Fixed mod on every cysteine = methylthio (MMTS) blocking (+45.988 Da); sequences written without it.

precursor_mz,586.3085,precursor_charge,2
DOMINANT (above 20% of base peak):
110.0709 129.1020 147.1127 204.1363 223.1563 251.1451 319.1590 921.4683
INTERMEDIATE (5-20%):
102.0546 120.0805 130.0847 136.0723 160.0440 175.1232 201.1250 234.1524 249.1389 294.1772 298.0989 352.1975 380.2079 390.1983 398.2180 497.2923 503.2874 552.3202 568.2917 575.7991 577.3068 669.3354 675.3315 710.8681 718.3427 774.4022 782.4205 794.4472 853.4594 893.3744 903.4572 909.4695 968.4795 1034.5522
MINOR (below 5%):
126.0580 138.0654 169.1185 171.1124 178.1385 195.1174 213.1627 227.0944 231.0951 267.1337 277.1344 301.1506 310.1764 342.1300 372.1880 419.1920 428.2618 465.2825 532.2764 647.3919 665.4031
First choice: HIFVGDIAN[Deamidated]GK (very high, 99%)
Chemical formula: C53H82N14O16
Theoretical neutral mass: 1170.6033 Da
Mass error: -0.7 ppm
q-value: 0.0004
Protein: Peptidylglycine monooxygenase (HPBE_LOCUS11161, A0A3P7YI24)
Position in protein: 615-625
Observed mass: 1170.602 Da
Residues the ladder does not order: G5-D6
Fragment ions:
147.1127	y1
204.1363	y2
319.1590	y3
390.1983	y4
503.2874	y5
675.3315	y7
774.4022	y8
921.4683	y9
1034.5522	y10
398.2180	b3
497.2923	b4
669.3354	b6
782.4205	b7
853.4594	b8
968.4795	b9
129.1020	y1-H2O
130.0847	y1-NH3
372.1880	y4-H2O
301.1506	y6-NH3²⁺
903.4572	y9-H2O
380.2079	b3-H2O
223.1563	a2
577.3068	precursor-H2O²⁺
419.1920	int FVGD
110.0709	immonium H
120.0805	immonium F

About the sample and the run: The sample originates from Heligmosomoides polygyrus bakeri. Conditions of this sample: material: excretory-secretory products; time: L4 stage (6 days post infection). For digestion, trypsin was used. Instrument used: LTQ Orbitrap Elite.